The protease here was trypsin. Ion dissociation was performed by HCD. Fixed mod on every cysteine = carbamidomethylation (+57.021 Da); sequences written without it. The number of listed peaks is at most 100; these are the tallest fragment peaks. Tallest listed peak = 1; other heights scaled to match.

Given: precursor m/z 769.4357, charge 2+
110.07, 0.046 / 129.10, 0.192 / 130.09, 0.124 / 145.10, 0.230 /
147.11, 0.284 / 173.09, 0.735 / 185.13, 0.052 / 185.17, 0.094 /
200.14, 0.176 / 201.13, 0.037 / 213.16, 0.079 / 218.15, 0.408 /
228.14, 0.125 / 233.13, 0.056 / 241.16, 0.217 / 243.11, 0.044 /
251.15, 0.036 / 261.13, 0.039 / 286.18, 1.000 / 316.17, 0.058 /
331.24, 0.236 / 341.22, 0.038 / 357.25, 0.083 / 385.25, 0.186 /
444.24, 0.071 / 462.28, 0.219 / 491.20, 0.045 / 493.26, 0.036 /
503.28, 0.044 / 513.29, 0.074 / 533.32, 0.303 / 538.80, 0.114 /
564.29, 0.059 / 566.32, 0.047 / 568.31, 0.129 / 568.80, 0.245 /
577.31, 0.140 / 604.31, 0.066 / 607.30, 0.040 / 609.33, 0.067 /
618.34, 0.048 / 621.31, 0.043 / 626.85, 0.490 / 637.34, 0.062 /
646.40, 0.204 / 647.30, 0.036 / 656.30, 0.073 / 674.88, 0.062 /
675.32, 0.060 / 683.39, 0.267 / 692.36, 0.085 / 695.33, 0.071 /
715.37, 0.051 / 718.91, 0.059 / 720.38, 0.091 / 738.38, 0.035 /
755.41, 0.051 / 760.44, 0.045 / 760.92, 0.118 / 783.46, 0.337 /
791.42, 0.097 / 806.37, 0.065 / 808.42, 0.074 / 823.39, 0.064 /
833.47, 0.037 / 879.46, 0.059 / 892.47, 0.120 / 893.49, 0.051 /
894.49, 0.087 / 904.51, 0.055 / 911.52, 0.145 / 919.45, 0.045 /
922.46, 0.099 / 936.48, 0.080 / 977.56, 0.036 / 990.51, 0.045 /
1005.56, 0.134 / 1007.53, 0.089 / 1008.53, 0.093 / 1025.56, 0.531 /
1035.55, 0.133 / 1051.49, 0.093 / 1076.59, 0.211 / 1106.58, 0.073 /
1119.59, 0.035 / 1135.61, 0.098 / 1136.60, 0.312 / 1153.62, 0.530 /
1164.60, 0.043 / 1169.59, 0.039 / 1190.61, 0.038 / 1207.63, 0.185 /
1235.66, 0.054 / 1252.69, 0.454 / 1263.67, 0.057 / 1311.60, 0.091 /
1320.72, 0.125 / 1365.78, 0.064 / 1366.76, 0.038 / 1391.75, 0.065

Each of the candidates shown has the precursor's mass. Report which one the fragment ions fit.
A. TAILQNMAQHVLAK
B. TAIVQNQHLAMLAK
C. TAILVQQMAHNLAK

The answer is B.

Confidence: 99%
Assignments: 110.07 imm H | 129.10 y1-H2O | 130.09 y1-NH3 | 145.10 a2 | 147.11 y1 | 173.09 b2 | 185.13 int AI | 185.17 int IV-CO | 200.14 y2-H2O | 201.13 y2-NH3 | 213.16 int IV | 218.15 y2 | 228.14 int VQ | 243.11 int QN | 251.15 int HL | 286.18 b3 | 316.17 int LAM | 331.24 y3 | 341.22 int IVQ | 357.25 a4 | 385.25 b4 | 462.28 y4 | 493.26 int NQHL | 503.28 b9++ | 533.32 y5 | 538.80 b10++ | 568.80 y10-NH3++ | 577.31 y10++ | 618.34 y11-NH3++ | 626.85 y11++ | 646.40 y6 | 674.88 y12-NH3++ | 683.39 y12++ | 718.91 y13++ | 738.38 b7-NH3 | 755.41 b7 | 760.44 prec-H2O++ | 760.92 prec-NH3++ | 783.46 y7 | 892.47 b8 | 894.49 y8-NH3 | 911.52 y8 | 977.56 a9 | 1005.56 b9 | 1008.53 y9-NH3 | 1025.56 y9 | 1076.59 b10 | 1136.60 y10-NH3 | 1153.62 y10 | 1190.61 b11-NH3 | 1207.63 b11 | 1235.66 y11-NH3 | 1252.69 y11 | 1320.72 b12 | 1365.78 y12 | 1391.75 b13